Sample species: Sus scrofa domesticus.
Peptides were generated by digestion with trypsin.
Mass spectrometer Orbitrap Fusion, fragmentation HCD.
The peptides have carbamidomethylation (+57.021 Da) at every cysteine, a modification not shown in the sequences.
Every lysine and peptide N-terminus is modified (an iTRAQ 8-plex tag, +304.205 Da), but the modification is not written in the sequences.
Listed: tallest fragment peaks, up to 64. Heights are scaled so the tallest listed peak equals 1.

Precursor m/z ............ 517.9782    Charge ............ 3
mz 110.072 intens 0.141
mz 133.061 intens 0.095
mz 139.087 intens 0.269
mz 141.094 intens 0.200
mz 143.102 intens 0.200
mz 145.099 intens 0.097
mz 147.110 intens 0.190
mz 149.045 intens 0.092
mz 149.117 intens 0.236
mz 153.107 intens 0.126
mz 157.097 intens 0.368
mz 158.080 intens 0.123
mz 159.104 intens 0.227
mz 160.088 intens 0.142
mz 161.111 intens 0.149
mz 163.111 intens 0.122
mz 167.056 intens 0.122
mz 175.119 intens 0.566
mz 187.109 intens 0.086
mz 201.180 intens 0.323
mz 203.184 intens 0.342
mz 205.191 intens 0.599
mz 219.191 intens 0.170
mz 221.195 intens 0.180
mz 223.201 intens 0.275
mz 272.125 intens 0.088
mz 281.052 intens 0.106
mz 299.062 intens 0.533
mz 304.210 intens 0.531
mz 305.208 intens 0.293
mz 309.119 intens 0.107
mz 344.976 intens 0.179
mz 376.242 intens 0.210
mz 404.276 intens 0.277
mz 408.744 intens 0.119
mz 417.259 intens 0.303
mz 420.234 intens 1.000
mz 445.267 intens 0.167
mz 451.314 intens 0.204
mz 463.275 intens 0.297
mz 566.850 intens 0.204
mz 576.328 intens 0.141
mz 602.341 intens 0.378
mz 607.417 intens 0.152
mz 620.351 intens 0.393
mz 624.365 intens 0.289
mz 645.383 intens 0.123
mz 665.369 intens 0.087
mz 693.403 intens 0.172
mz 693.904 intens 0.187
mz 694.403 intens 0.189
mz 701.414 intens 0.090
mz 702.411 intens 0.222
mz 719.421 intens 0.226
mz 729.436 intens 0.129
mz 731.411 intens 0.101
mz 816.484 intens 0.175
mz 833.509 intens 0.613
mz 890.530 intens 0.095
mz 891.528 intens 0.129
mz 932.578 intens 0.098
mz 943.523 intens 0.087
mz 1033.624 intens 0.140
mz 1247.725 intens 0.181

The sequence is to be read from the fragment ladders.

Charge 3+ and m/z 517.9782 put the neutral mass of the precursor at 1550.913 Da.

Here is the y series, read from the C-terminus and starting from water plus a proton (19.018):
y1 175.119: +156.101 = R
y2 607.417: +432.298 = K(+304.21)
y4 833.509: +226.092 = maybe E + P; order not shown
y5 932.578: +99.069 = V
y6 1033.624: +101.046 = T
Interval from the last y ion to the full peptide (MH+): 518.30 = maybe D + V, after taking off the terminal +304.21; order not shown

b ladder from the N-terminus, baseline proton = 1.007:
b1 420.234: +419.227 = D with the terminal +304.21
b3 620.351: +200.117 = maybe L/I + S, or T + V; order not shown
b4 719.421: +99.070 = V

Given the precursor mass, the b ion at 420.234 and the y ion at 1033.624 break bonds that are 99.07 apart: V

Combined: DVTV[226.092]KR. These steps give only the mass of each gap.

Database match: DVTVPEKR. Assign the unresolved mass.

226.092: PE, 226.095 by calculation
Whole peptide: calculated 1550.924 Da, measured 1550.913.

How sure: 99%
Ions assigned: y1 (175.119), y2^2+ (304.210), y4-NH3^2+ (408.744), y4^2+ (417.259), b1 (420.234), y7^2+ (566.850), b3-H2O (602.341), y2 (607.417), b3 (620.351), b4-H2O (701.414), b4 (719.421), y4 (833.509), y5 (932.578), y6 (1033.624)